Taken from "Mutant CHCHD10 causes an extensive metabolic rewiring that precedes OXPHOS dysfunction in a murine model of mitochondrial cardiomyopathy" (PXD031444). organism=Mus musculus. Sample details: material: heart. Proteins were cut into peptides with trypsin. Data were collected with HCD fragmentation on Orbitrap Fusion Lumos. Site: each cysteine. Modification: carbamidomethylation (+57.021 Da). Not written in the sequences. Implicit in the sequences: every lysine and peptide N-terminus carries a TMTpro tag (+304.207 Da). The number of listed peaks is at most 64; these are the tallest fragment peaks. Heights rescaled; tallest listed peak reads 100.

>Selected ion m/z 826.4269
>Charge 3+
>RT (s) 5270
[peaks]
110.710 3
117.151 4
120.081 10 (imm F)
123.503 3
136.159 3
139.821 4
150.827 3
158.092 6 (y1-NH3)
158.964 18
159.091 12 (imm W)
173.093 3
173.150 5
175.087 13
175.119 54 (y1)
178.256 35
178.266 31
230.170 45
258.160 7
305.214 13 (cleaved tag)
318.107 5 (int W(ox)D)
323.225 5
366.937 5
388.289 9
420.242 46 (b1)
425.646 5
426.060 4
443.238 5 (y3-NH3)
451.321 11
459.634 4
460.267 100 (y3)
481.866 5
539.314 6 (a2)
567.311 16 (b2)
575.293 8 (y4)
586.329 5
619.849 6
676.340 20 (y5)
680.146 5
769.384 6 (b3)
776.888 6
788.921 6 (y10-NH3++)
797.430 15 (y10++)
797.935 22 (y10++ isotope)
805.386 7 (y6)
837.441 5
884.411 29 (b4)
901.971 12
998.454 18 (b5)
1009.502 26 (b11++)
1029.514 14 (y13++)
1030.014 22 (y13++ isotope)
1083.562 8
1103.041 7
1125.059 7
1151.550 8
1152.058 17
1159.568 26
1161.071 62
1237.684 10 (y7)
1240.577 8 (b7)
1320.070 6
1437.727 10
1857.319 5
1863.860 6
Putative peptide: DFW(ox)DNLEKETDWVR
P(correct): 90%
Also possible: nothing close
Elemental formula: C100[13C]14H167N23[15N]4O34; Monoisotopic mass: 2476.2520 Da; Error: +2.8 ppm; Backbone bonds with an ion: 11 of 13; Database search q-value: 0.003; Protein match: Apolipoprotein A-I (Apoa1, Q00623); Observed mass: 2476.259 Da; Residues whose order the peaks leave open: L6-E7, W12-V13